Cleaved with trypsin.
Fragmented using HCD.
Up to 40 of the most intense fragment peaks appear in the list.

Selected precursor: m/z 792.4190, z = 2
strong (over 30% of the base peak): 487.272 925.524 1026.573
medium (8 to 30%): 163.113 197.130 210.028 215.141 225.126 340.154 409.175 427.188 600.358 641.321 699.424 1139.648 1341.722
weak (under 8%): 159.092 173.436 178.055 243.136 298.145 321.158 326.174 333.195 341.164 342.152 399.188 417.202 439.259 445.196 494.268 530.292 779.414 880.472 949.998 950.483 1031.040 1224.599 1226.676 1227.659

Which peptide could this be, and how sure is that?
ELDSITPEVLPGWK
Confidence: 99%
Competing matches: none in contention

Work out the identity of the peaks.
  333.195 y2
  487.272 y4
  600.358 y5
  699.424 y6
  925.524 y8
  1026.573 y9
  1139.648 y10
  1226.676 y11
  1341.722 y12
  243.136 b2
  445.196 b4
  225.126 b2-18
  340.154 b3-18
  427.188 b4-18
  641.321 b6-18
  215.141 a2
  417.202 a4
  326.174 internal-PEV
  341.164 internal-PGW
  439.259 internal-PEVL
  159.092 imm. W

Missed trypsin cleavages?
There are none.